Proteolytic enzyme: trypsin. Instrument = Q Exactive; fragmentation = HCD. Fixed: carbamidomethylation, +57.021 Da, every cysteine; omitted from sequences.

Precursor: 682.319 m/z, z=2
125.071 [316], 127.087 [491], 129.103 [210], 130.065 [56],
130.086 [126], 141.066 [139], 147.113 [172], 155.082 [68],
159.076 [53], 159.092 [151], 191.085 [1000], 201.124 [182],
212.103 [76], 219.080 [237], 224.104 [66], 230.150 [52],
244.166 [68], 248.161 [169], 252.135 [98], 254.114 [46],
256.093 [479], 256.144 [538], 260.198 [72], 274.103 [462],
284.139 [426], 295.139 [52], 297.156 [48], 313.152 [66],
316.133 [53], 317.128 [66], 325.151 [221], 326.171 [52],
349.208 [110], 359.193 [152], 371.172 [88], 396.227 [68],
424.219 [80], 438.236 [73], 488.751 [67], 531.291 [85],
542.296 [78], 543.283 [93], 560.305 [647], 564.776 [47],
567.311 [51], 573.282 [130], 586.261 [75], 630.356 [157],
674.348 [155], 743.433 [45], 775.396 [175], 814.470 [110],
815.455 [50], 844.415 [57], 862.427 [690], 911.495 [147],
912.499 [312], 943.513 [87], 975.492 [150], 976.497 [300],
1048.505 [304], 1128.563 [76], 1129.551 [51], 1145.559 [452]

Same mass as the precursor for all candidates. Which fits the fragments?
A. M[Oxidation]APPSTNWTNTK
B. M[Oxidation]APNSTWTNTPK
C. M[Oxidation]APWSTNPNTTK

Final answer: C, M[Oxidation]APWSTNPNTTK. The b and y ion matches total 7 for A, 9 for B and 12 for C.

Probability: 99%
Peak annotations:
191.09  a2+
862.43  y8+
560.31  y5+
256.14  PW-CO internal
1145.56  y10+
284.14  PW internal
1048.51  y9+
219.08  b2+
129.10  y1-H2O+
775.40  y7+
147.11  y1+
248.16  y2+
674.35  y6+
159.09  Imm-W
573.28  y10++
130.09  y1-NH3+
349.21  y3+
252.14  b3-CH4SO+
543.28  y5-NH3+
371.17  PWS internal
542.30  y5-H2O+
212.10  NP internal
586.26  PWSTN internal
155.08  b2-CH4SO+
313.15  TNP internal
844.42  y8-H2O+
316.13  b3+
230.15  y2-H2O+
295.14  TNP-H2O internal